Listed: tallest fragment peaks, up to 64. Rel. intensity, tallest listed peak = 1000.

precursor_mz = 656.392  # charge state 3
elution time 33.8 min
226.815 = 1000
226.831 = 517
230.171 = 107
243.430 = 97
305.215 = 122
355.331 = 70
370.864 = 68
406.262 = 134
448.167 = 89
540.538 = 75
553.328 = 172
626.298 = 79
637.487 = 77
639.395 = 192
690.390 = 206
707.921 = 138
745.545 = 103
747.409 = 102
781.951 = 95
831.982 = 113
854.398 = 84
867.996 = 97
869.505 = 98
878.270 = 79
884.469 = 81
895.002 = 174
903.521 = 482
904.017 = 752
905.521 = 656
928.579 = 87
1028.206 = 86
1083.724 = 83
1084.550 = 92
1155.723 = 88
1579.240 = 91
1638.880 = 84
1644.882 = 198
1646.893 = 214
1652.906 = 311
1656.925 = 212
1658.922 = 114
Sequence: (tmtpro)-TFHGHAEK(tmtpro)K(tmtpro), probability 90%
Modified residues: a TMTpro tag on the N-terminus, a TMTpro tag on K8 and a TMTpro tag on K9; Chemical formula: C71[13C]21H146N18[15N]6O22; Monoisotopic mass: 1966.1570 Da; Matched intensity: 16%; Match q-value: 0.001; Source protein: Small ribosomal subunit protein uS19 (rpsS, Q6MJ18); Species: Bdellovibrio bacteriovorus; Residues the ladder does not order: A6-E7
Peak labels:
- y6²⁺, 639.395
- y7²⁺, 707.921
- b1, 406.262
- b2, 553.328
- b3, 690.390
- b4, 747.409
- b5, 884.469
- b7, 1084.550
- whole tag, 305.215

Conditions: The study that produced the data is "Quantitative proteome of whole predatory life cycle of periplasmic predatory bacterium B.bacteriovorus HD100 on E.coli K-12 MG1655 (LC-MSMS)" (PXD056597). Biological source: Bdellovibrio bacteriovorus HD100. Conditions of this sample: strain: HD100 and K-12 MG1655; material: cell pellet; genotype: wild type; medium: Ca/HEPES buffer. The digest was prepared with trypsin. Data acquired on Orbitrap Fusion Lumos.